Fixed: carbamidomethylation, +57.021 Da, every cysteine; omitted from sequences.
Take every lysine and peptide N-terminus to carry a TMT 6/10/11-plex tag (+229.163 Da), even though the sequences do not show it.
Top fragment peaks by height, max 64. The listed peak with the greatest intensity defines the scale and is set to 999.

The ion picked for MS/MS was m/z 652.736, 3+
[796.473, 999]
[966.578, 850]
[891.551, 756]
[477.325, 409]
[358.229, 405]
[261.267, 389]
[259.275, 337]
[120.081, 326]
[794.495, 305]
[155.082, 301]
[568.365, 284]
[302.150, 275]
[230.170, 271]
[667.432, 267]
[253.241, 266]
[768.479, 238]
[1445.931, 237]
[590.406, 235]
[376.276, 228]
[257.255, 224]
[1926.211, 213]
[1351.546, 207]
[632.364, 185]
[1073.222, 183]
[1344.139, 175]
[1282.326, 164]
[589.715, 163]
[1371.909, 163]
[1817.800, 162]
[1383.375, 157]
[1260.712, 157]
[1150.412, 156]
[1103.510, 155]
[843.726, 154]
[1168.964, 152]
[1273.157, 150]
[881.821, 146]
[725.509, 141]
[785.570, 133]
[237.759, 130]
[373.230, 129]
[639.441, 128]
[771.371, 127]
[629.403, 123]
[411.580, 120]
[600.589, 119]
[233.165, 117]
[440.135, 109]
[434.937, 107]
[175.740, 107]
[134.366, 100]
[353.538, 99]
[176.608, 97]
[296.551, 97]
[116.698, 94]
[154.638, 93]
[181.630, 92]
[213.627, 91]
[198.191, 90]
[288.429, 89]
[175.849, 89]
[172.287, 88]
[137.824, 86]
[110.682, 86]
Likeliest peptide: QPIVELGVPGFITK 99%
Modifications: only the fixed ones
Matched intensity: 45%
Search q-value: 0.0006
Observed mass: 1955.186 Da
Residues the ladder does not order: P2-I3, L6-G7, G10-F11
Fragment annotation:
[796.473, 999] [b5]
[966.578, 850] [b7]
[891.551, 756] [y6]
[477.325, 409] [y2]
[358.229, 405] [b1]
[261.267, 389] [unknown]
[259.275, 337] [unknown]
[120.081, 326] [Imm-F]
[794.495, 305] [y5]
[155.082, 301] [unknown]
[568.365, 284] [b3]
[302.150, 275] [int. PGF]
[230.170, 271] [intact tag]
[667.432, 267] [b4]
[253.241, 266] [unknown]
[768.479, 238] [a5]
[1445.931, 237] [unknown]
[590.406, 235] [y3]
[376.276, 228] [y1]
[257.255, 224] [unknown]
[1926.211, 213] [unknown]
[1351.546, 207] [unknown]
[632.364, 185] [unknown]
[1073.222, 183] [unknown]
[1344.139, 175] [unknown]
[1282.326, 164] [unknown]
[589.715, 163] [unknown]
[1371.909, 163] [unknown]
[1817.800, 162] [unknown]
[1383.375, 157] [unknown]
[1260.712, 157] [unknown]
[1150.412, 156] [unknown]
[1103.510, 155] [unknown]
[843.726, 154] [unknown]
[1168.964, 152] [unknown]
[1273.157, 150] [unknown]
[881.821, 146] [unknown]
[725.509, 141] [unknown]
[785.570, 133] [unknown]
[237.759, 130] [unknown]
[373.230, 129] [unknown]
[639.441, 128] [a4]
[771.371, 127] [unknown]
[629.403, 123] [unknown]
[411.580, 120] [unknown]
[600.589, 119] [unknown]
[233.165, 117] [unknown]
[440.135, 109] [unknown]
[434.937, 107] [unknown]
[175.740, 107] [unknown]
[134.366, 100] [unknown]
[353.538, 99] [unknown]
[176.608, 97] [unknown]
[296.551, 97] [unknown]
[116.698, 94] [unknown]
[154.638, 93] [unknown]
[181.630, 92] [unknown]
[213.627, 91] [unknown]
[198.191, 90] [unknown]
[288.429, 89] [unknown]
[175.849, 89] [unknown]
[172.287, 88] [unknown]
[137.824, 86] [unknown]
[110.682, 86] [unknown]

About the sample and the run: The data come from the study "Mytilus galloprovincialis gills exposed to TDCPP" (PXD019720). In terms of species, the sample is from Mytilus galloprovincialis. Conditions of this sample: run type: fraction series; material: gills; mixed conditions: control, solvent control (acetone) and TDCPP 10 µg/L at 7 and 28 days; extract: high pH reversed-phase peptide fraction; fraction: fraction 7. The sample was digested using trypsin. Instrument for these spectra: LTQ Orbitrap Elite.